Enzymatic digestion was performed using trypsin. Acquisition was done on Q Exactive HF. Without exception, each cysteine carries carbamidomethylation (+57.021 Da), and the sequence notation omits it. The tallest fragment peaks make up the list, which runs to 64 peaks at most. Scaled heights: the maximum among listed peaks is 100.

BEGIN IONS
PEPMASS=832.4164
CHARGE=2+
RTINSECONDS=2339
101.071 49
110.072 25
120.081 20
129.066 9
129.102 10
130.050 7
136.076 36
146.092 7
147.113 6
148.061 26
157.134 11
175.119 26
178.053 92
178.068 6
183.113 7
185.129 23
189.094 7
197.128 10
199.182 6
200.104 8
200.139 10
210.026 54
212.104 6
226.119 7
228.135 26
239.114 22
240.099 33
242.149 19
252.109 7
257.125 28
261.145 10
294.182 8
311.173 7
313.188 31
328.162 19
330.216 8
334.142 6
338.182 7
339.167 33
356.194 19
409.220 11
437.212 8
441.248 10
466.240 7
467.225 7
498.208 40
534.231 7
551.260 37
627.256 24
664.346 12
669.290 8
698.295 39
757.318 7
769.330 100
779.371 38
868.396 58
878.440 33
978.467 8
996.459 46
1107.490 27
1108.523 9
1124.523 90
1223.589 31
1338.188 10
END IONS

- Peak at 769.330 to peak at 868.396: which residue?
  The distance between the peaks is 99.066, which fits the residue mass of valine (V), 99.068.

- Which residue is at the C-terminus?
  Arginine (R)

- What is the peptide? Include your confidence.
  LAQQVQQVAAEYCR - 99%

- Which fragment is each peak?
  769.330 y6
1124.523 y9
868.396 y7
101.071 Imm-Q
996.459 y8
498.208 y3
698.295 y5
136.076 Imm-Y
1223.589 y10
313.188 b3
257.125 int QQ
1107.490 y9-17
228.135 int QV
175.119 y1
627.256 y4
185.129 b2
328.162 int AQQ
242.149 int VAA
356.194 int QQV
157.134 a2
200.139 int QV-28
441.248 b4
200.104 int AQ

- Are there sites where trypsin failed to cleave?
  Missed cleavages: none.

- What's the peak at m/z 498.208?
  The ion y3 gives the peak at m/z 498.208; it corresponds to the last 3 residues (YCR), charge 1+.